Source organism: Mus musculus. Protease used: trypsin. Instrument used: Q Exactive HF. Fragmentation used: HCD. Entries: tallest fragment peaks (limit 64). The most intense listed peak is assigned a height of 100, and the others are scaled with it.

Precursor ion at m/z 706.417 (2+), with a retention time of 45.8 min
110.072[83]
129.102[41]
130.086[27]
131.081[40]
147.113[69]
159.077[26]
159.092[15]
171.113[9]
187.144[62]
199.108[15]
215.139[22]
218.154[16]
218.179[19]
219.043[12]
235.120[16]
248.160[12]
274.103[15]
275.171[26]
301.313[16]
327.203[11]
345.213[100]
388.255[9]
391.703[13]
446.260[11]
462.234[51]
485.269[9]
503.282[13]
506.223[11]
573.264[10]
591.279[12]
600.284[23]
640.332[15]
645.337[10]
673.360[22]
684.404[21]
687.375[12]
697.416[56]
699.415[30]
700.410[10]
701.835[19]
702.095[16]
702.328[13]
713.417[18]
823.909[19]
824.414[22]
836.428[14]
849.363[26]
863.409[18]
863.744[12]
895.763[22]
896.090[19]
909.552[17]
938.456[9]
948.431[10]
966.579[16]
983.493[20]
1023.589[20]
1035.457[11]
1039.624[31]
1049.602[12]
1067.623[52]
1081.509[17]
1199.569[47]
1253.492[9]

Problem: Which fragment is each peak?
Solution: y3 at 345.213, y1 at 147.113, a2 at 187.144, prec-H2O²⁺ at 697.416, b10 at 1067.623, y1-H2O at 129.102, a10 at 1039.624, b6 at 699.415, y1-NH3 at 130.086, b2 at 215.139, y10-H2O at 1023.589, y7 at 713.417, b8 at 909.552, b9 at 966.579, y5 at 503.282, y2 at 248.160, b10-H2O at 1049.602, y3-H2O at 327.203, y4 at 446.260, y5-H2O at 485.269

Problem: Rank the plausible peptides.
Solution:
1. TIRVTQPLGTPTK [0.99]

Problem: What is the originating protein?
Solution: Nitric oxide synthase 1 (Nos1, Q9Z0J4), residues 119 to 131; number of other genes with the same peptide: 1.

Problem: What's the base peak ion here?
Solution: The ion y3 gives the peak at m/z 345.213; it corresponds to the last 3 residues (PTK), charge 1+.

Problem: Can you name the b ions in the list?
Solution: b2, b6, b8, b9 and b10.